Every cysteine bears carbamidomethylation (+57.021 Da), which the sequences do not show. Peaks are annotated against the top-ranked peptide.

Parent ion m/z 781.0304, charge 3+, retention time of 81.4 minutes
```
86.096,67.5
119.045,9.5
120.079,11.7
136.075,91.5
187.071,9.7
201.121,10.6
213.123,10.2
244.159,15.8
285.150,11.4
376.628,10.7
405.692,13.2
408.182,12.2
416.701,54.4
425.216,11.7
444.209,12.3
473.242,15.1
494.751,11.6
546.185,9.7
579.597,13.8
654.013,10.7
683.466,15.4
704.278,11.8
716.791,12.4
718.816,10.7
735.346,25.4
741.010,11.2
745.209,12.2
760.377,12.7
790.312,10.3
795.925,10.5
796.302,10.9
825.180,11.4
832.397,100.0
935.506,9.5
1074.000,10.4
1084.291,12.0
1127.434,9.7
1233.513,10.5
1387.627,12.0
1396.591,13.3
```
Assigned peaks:
mz,ion
425.216,y3
735.346,y5
832.397,y6
416.701,y6++
473.242,y7++
444.209,b5
1233.513,b12
1396.591,b13
408.182,y3-NH3
187.071,internal-EG
86.096,immonium L/I
120.079,immonium F
136.075,immonium Y
Putative peptide: ASEGVGPVEEYDYLPYFYSR
How sure: 90%
Modified residues: none; Share of listed intensity explained: 58%; Backbone bonds with an ion: 6 of 19; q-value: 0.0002; From protein: monodehydroascorbate reductase (NADH) (L484_013778, W9QI51)

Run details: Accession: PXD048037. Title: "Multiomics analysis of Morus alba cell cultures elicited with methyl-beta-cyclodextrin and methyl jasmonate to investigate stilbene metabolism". Sample: Morus alba. Experimental condition: material: suspension culture cells; extract: total protein, phenol extraction, tryptic digest. Protease: trypsin. Acquisition: CID on 6550 iFunnel Q-TOF LC/MS.